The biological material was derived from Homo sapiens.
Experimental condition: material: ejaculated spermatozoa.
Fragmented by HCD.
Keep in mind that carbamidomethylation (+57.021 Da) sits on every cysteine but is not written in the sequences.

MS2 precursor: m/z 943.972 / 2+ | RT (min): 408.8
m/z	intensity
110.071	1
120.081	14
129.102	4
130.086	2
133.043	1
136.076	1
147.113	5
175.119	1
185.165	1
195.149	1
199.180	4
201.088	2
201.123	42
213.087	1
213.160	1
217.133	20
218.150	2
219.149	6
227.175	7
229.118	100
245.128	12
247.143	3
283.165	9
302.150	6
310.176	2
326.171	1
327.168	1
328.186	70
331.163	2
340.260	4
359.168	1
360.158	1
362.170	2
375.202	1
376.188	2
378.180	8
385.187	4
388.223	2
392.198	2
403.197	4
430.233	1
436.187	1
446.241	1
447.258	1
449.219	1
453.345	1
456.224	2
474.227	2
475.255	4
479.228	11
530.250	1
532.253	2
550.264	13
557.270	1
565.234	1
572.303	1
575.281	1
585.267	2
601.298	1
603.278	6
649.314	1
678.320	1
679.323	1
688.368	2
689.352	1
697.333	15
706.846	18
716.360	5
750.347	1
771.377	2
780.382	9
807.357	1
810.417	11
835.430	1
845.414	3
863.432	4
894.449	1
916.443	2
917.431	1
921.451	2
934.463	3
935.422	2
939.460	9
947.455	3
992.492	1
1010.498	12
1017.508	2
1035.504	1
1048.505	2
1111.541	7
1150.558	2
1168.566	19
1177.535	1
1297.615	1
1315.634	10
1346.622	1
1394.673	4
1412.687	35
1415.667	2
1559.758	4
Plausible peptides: {"DIVFPFGTAELFATCAK": "99%"}
PTMs: only the fixed ones; Formula: C88H131N19O25S; Intensity explained: 82%; Protein: Cilia- and flagella-associated protein 52 (CFAP52, Q8N1V2); Order not shown by the fragments: D1-I2
Ions assigned: 147.11 = y1, 218.15 = y2, 378.18 = y3, 479.23 = y4, 550.26 = y5, 697.33 = y6, 810.42 = y7, 939.46 = y8, 1010.50 = y9, 1111.54 = y10, 1168.57 = y11, 1315.63 = y12, 1412.69 = y13, 706.85 = y13++, 1559.76 = y14, 780.38 = y14++, 229.12 = b2, 328.19 = b3, 475.26 = b4, 572.30 = b5, 129.10 = y1-H2O, 130.09 = y1-NH3, 532.25 = y5-H2O, 679.32 = y6-H2O, 921.45 = y8-H2O, 992.49 = y9-H2O, 1150.56 = y11-H2O, 1297.62 = y12-H2O, 649.31 = y12-H2O++, 1394.67 = y13-H2O, 771.38 = y14-H2O++, 310.18 = b3-H2O, 201.12 = a2, 447.26 = a4, 185.17 = int. IV-CO, 201.09 = int. AE, 213.16 = int. IV, 217.13 = int. FP-CO, 219.15 = int. VF-CO, 245.13 = int. FP, 247.14 = int. VF, 302.15 = int. PFG, 392.20 = int. FPF, 403.20 = int. PFGT, 449.22 = int. FPFG, 603.28 = int. PFGTAE, 120.08 = immonium F, 133.04 = immonium C(cam)